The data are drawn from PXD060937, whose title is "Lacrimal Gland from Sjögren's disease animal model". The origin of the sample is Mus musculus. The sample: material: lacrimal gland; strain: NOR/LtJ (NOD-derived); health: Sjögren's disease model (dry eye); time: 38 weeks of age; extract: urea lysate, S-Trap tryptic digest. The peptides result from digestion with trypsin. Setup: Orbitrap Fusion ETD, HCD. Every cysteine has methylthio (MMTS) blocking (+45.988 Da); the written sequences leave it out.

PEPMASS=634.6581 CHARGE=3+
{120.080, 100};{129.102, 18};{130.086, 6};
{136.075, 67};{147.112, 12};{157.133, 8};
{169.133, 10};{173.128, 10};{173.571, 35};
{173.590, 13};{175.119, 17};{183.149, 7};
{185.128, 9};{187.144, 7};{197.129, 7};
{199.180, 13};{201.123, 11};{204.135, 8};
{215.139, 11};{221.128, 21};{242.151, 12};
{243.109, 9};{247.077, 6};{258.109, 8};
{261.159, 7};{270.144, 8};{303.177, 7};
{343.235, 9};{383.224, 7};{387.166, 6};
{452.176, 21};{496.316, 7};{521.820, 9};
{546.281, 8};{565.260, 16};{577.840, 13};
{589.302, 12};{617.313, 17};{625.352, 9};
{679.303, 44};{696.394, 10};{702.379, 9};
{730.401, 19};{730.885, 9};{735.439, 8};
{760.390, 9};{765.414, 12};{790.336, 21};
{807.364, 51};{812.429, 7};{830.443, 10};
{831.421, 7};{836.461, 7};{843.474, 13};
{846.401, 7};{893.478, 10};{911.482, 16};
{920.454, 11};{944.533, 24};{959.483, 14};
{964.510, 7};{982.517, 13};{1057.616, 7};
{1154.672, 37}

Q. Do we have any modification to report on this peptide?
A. None.

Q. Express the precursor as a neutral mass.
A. (m/z − 1.00728) × 3 = 1900.952 Da.

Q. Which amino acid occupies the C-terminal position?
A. Arginine, i.e. R.

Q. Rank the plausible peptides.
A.
* TPAILEASAGAIQNLCAGR (confidence 0.99)

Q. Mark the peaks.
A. 175.119 -> y1 | 242.151 -> a3 | 270.144 -> b3 | 303.177 -> y3 | 383.224 -> b4 | 452.176 -> y4 | 496.316 -> b5 | 565.260 -> y5 | 625.352 -> b6 | 679.303 -> y6 | 696.394 -> b7 | 765.414 -> b8-H2O | 790.336 -> y7-NH3 | 807.364 -> y7 | 836.461 -> b9-H2O | 893.478 -> b10-H2O | 911.482 -> b10 | 920.454 -> y8 | 964.510 -> b11-H2O | 982.517 -> b11